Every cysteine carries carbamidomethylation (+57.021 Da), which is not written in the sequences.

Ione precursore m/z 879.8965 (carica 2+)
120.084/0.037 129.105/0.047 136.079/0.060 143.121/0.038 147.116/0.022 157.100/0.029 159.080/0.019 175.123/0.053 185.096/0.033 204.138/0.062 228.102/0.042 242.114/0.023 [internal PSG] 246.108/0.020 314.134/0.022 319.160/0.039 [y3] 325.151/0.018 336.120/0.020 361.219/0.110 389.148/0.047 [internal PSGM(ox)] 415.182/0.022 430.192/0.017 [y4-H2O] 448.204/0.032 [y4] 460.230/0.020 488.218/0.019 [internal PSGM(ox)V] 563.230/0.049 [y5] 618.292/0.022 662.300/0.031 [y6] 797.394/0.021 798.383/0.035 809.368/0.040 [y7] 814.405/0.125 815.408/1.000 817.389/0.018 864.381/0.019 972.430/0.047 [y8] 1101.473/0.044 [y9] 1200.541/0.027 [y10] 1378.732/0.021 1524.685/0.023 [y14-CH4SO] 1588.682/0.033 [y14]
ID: GLPSGM(ox)VEYFVDEDGK [confident]
Formula: C77H115N17O28S | Theoretical neutral mass: 1757.7818 Da | Share of listed intensity explained: 20% | Protein: Uncharacterized protein LOC118269236 isoform X1 (LOC118269236, A0A9R0E8B2) | Species: Spodoptera frugiperda | Measured neutral mass: 1757.778 Da | Stretches of unproven order: G1-L2, P3-M6, D14-K16

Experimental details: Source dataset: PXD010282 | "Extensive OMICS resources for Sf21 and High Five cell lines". Species in the dataset: Spodoptera frugiperda and Trichoplusia ni. Sample details: strain: Sf21; material: cells; extract: tryptic peptides, high pH reversed-phase prefractionated; method: MaxQuant Andromeda peak list, HCD FTMS. The peptides result from digestion with trypsin. Note that fragments of known charge are reported as if singly charged.